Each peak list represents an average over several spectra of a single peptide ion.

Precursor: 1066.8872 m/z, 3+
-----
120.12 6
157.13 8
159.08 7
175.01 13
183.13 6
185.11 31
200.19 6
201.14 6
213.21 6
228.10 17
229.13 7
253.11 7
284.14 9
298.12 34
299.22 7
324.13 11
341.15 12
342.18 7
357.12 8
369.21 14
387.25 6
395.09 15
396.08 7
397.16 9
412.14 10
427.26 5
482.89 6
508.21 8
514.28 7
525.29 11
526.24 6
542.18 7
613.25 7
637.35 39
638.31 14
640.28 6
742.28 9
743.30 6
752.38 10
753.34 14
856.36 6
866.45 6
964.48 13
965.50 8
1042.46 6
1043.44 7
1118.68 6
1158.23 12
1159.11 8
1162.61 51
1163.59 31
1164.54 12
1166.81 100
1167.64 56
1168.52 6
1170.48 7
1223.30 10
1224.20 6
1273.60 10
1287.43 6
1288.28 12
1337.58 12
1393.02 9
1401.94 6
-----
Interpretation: LALVQVELPPEAFAEN(deam)WQPTPDDHLVIR
Confidence: low
Not ruled out: LALVQVELPPEAFAENWQ(deam)PTPDDHLVIR [low]
The site of the modification is ambiguous.
Assignments, assuming the first:
-----
120.12 6 Imm-F
157.13 8 a2
159.08 7 Imm-W
175.01 13 y1
183.13 6 n/a
185.11 31 b2
200.19 6 n/a
201.14 6 n/a
213.21 6 n/a
228.10 17 n/a
229.13 7 n/a
253.11 7 n/a
284.14 9 n/a
298.12 34 b3
299.22 7 n/a
324.13 11 n/a
341.15 12 n/a
342.18 7 n/a
357.12 8 n/a
369.21 14 y3-H2O or a4
387.25 6 y3
395.09 15 n/a
396.08 7 n/a
397.16 9 b4
412.14 10 n/a
427.26 5 n/a
482.89 6 y8++
508.21 8 b5-NH3
514.28 7 n/a
525.29 11 b5
526.24 6 n/a
542.18 7 n/a
613.25 7 n/a
637.35 39 y5
638.31 14 y5 13C
640.28 6 n/a
742.28 9 n/a
743.30 6 n/a
752.38 10 y6
753.34 14 b7
856.36 6 n/a
866.45 6 b8
964.48 13 y8
965.50 8 y8 13C
1042.46 6 n/a
1043.44 7 n/a
1118.68 6 y19++
1158.23 12 n/a
1159.11 8 n/a
1162.61 51 y10
1163.59 31 y10 13C
1164.54 12 n/a
1166.81 100 b21++ or y20++
1167.64 56 n/a
1168.52 6 n/a
1170.48 7 n/a
1223.30 10 n/a
1224.20 6 n/a
1273.60 10 y11-NH3
1287.43 6 n/a
1288.28 12 y22++
1337.58 12 y23++
1393.02 9 n/a
1401.94 6 n/a
-----

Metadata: Sample organism: Zea mays. Acquired with HCD fragmentation. Fragment m/z values are accurate only to about 0.5.